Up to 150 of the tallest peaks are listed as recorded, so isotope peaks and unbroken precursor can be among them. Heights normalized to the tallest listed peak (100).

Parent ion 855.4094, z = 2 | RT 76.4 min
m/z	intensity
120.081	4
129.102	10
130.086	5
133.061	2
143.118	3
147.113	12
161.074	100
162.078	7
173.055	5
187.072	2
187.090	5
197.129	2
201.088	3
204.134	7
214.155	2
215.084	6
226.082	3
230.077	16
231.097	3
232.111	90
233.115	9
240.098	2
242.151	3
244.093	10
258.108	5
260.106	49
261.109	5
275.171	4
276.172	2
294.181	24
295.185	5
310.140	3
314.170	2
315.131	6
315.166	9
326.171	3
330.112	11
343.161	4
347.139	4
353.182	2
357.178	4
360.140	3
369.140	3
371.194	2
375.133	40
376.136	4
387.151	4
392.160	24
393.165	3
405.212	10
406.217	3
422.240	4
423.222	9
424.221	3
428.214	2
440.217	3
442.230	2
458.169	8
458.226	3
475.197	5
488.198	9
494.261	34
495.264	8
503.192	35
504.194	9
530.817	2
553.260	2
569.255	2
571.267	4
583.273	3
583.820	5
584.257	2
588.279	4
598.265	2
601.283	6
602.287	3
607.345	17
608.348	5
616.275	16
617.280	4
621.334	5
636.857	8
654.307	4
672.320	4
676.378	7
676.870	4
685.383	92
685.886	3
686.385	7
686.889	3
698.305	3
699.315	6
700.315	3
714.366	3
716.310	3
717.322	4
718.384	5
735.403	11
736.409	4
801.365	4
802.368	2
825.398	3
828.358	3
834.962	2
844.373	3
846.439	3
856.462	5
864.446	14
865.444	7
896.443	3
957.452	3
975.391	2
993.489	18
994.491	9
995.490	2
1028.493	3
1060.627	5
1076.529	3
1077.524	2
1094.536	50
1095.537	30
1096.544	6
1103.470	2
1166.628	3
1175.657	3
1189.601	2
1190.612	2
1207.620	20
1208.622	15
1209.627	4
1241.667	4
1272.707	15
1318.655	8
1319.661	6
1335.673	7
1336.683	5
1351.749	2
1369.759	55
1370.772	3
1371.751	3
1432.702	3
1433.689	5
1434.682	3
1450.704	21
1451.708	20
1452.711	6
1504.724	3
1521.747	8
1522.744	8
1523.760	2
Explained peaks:
y1 +K	147.113
y2 +F	294.181
y3 +E	423.222
y4 +A	494.261
y5 +I	607.345
y6 +Q	735.403
y7 +E	864.446
y8 +E	993.489
y9 +T	1094.536
y10 +L	1207.620
y11 +Q	1335.673
y12 +D	1450.704
y13 +A	1521.747
b2 +[+57.0215]-MA	260.106
b3 +D	375.133
b4 +Q	503.192
b5 +L	616.275
b6 +T	717.322
b9 +EEQ	1103.470
y1-H2O	129.102
y1-NH3	130.086
y2-H2O	276.172
y3-H2O	405.212
y6-NH3	718.384
y7-H2O	846.439
y9-H2O	1076.529
y10-H2O	1189.601
y11-NH3	1318.655
y12-H2O	1432.702
y12-NH3	1433.689
y13-NH3	1504.724
b5-H2O	598.265
b6-H2O	699.315
b7-H2O	828.358
a1	161.074
a2	232.111
a3	347.139
a4	475.197
a5	588.279
internal AD	187.072
internal AE	201.088
internal QL-CO	214.155
internal TE	231.097
internal EQ-H2O	240.098
internal QL	242.151
internal DQ	244.093
internal EQ	258.108
internal IAE	314.170
internal ADQ	315.131
internal EQI-H2O	353.182
internal DQL	357.178
internal TEE	360.140
internal EEQ-H2O	369.140
internal EQI	371.194
internal EEQ	387.151
internal ADQL	428.214
internal EQIA	442.230
internal DQLT	458.226
internal TEEQ	488.198
imm F	120.081
a1 M+1	162.078
a2 M+1	233.115
b2 M+1	261.109
y2 M+1	295.185
b3 M+1	376.136
y3-H2O M+1	406.217
y3 M+1	424.221
y4 M+1	495.264
b4 M+1	504.194
y5 M+1	608.348
b5 M+1	617.280
b6-H2O M+1	700.315
y6 M+1	736.409
y7 M+1	865.444
y8 M+1	994.491
y8 M+2	995.490
y9-H2O M+1	1077.524
y9 M+1	1095.537
y9 M+2	1096.544
y10-H2O M+1	1190.612
y10 M+1	1208.622
y10 M+2	1209.627
y11-NH3 M+1	1319.661
y11 M+1	1336.683
y12-NH3 M+1	1434.682
y12 M+1	1451.708
y12 M+2	1452.711
y13 M+1	1522.744
y13 M+2	1523.760
Putative peptide: [+57.0215]-MADQLTEEQIAEFK, 85%
PTMs: carbamidomethylation on the N-terminus
Precursor mass error: +3.8 ppm
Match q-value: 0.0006
Source protein: Calmodulin isoform X2 (LOC113505800, A0A7E5WV73)
Stretches of unproven order: none

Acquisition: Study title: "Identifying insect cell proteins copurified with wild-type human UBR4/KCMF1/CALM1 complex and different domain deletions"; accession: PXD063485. Sample organism: Trichoplusia ni. Human UBR4/KCMF1/CALM1 E4 ubiquitin ligase complexes (wild type and deletions of the KCMF1 ZZ-DZB domain, the UBR4 BS2 domain or the UBR4 UBL domain) were purified from insect cells. LC-MS identified insect proteins that copurify with the complexes, looking for proteins lost on domain deletion. Digests with three proteases were used to map the native N-termini of the copurified proteins. Each run is a combined search result covering several complex variants. Sample conditions: strain: High Five cells; material: purified recombinant human UBR4/KCMF1/CALM1 complex with copurified insect proteins; extract: HisTrap affinity and size-exclusion purification. Enzymatic digestion was performed using trypsin. Fragment spectra were generated by HCD and measured on Orbitrap Exploris 480.